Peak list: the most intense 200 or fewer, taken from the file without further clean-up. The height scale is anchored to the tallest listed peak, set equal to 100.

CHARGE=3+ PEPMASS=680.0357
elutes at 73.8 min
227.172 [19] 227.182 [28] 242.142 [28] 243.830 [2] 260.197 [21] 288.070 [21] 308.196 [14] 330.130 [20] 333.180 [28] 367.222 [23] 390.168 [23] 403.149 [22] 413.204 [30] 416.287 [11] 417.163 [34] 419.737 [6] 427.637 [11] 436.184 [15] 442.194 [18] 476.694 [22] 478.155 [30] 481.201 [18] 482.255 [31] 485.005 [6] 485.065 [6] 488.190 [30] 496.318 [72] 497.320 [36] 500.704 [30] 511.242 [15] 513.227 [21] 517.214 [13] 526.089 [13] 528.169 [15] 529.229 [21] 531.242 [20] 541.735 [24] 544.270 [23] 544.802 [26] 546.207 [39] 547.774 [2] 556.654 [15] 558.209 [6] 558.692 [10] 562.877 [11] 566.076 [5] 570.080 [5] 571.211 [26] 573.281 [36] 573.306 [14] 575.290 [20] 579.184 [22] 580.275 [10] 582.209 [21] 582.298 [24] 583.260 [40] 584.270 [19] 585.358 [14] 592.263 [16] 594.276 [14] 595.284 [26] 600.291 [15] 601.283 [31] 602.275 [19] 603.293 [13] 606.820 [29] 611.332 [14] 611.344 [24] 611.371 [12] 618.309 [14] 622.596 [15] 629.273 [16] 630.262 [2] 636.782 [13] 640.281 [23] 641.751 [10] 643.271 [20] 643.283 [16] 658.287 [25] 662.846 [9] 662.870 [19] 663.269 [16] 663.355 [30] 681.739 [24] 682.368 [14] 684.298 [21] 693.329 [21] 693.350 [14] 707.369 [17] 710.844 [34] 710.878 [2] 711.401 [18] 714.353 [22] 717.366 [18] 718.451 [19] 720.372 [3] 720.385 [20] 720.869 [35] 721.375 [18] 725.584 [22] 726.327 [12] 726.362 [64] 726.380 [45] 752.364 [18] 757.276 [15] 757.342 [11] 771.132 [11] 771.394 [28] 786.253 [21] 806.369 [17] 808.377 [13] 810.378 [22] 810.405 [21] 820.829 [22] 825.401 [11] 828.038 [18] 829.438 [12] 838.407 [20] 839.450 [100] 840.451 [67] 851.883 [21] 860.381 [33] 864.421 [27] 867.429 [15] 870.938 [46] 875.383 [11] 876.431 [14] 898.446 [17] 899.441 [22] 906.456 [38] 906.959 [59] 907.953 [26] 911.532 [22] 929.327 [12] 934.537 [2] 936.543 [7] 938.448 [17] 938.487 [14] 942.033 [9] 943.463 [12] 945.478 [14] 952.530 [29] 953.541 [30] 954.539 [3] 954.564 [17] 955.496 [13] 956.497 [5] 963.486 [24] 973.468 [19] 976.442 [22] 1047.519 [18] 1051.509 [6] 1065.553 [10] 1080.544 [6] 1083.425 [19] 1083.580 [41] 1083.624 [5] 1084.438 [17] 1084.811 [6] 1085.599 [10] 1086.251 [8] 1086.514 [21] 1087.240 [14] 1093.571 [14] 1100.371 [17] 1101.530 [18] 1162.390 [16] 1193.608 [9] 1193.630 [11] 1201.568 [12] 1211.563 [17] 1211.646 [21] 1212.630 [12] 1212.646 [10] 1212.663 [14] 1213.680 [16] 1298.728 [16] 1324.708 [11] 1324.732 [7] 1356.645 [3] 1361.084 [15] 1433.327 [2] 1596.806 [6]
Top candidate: ILASVDDIQMLLDDHIVK, probable, 90%
Precursor mass error: +1.8 ppm | Backbone bonds with an ion: 11 of 17 | Order not shown by the fragments: S4-D6, H15-K18
Labelled peaks: 227.17 = b2, 496.32 = y4, 497.32 = y4 13C, 611.34 = y5, 662.87 = y11^2, 714.35 = b7, 720.39 = y12^2, 726.38 = y6, 839.45 = y7, 840.45 = y7 13C, 870.94 = y15^2, 906.46 = y16^2, 906.96 = y16^2 13C, 934.54 = y8-H2O, 938.49 = b9-NH3, 952.53 = y8, 953.54 = y8 13C, 954.54 = y8 13C2, 955.50 = b9, 956.50 = b9 13C, 1065.55 = y9-H2O, 1083.58 = y9, 1193.63 = y10-H2O, 1211.65 = y10, 1212.65 = y10 13C, 1324.71 = y11

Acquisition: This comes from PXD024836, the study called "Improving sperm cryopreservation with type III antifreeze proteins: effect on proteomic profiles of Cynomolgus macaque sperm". Experimental condition: organism: Macaca fascicularis; material: sperm. Proteolytic enzyme: trypsin. Instrument = timsTOF Pro.